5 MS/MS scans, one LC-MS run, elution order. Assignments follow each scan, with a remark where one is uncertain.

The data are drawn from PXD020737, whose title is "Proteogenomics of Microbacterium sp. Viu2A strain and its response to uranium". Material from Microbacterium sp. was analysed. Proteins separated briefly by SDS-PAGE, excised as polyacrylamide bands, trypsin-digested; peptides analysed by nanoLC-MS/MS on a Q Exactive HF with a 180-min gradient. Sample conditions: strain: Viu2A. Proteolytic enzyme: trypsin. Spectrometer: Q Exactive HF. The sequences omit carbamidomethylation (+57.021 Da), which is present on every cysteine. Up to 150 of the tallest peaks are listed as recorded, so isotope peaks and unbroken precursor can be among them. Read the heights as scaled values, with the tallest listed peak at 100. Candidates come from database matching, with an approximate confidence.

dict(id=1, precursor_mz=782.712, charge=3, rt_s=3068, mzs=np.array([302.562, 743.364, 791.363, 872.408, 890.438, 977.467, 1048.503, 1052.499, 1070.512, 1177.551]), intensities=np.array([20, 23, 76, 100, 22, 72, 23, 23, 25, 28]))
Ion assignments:
- b7, 743.364
- y7, 791.363
- b8, 872.408
- y8, 890.438
- y9, 977.467
- y10, 1048.503
- b10-H2O, 1052.499
- b10, 1070.512
- y11, 1177.551
Proposed sequence: GERDTIAEPTVEASVENGTTNR - fairly confident

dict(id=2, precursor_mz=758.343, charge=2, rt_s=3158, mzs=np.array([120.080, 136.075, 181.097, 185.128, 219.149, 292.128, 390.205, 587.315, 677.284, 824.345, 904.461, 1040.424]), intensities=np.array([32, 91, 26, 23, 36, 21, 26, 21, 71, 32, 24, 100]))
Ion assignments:
- imm F, 120.080
- imm Y, 136.075
- b2, 185.128
- internal YQ, 292.128
- y3, 390.205
- y6, 677.284
- y7, 824.345
- y9, 1040.424
Proposed sequence: ALYQSEFN(deam)GDQSR - leaning

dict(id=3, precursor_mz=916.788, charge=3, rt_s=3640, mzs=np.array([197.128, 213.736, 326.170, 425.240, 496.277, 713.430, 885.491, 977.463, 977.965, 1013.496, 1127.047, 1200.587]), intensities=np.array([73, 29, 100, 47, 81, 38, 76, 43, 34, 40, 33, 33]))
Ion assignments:
- internal PV, 197.128
- internal VEP, 326.170
- internal VEPV, 425.240
- b5, 496.277
- y6, 713.430
- y8, 885.491
- y19 2+, 977.463
- y19 2+ iso1, 977.965
- y22 2+, 1127.047
- y11, 1200.587
Proposed sequence: AVEPVEVAPAPTSNADEAN(deam)GDAPLTRR - tentative

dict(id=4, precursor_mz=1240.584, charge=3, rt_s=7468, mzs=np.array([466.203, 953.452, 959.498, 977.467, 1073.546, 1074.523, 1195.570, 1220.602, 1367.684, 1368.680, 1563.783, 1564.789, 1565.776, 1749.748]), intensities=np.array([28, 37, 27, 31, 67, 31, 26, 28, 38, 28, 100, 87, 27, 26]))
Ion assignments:
- b5, 466.203
- b9, 953.452
- y10, 1073.546
- b11, 1195.570
- y11, 1220.602
- y12, 1367.684
- y12 iso1, 1368.680
- y14, 1563.783
- y14 iso1, 1564.789
Proposed sequence: AGHEAPYNIELFSGSPDDANAPVFFN(deam)GAMDVLQPK - doubtful; or AGHEAPYNIELFSGSPDDANAPVFFNGAMDVLQ(deam)PK - doubtful
The fragments leave the site open.

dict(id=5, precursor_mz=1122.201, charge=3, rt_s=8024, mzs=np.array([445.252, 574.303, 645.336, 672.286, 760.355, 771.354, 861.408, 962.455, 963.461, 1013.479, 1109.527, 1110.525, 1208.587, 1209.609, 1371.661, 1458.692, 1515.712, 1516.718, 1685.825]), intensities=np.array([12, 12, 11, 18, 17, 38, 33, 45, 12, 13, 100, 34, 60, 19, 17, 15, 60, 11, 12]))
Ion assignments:
- y4, 445.252
- y5, 574.303
- y6, 645.336
- b7, 672.286
- y7, 760.355
- b8, 771.354
- y8, 861.408
- y9, 962.455
- y9 iso1, 963.461
- b10, 1013.479
- y10, 1109.527
- y10 iso1, 1110.525
Proposed sequence: VADEDAAVELANDTTFGLGSYIFTTDAEQAAR isolated at M+3 - fairly confident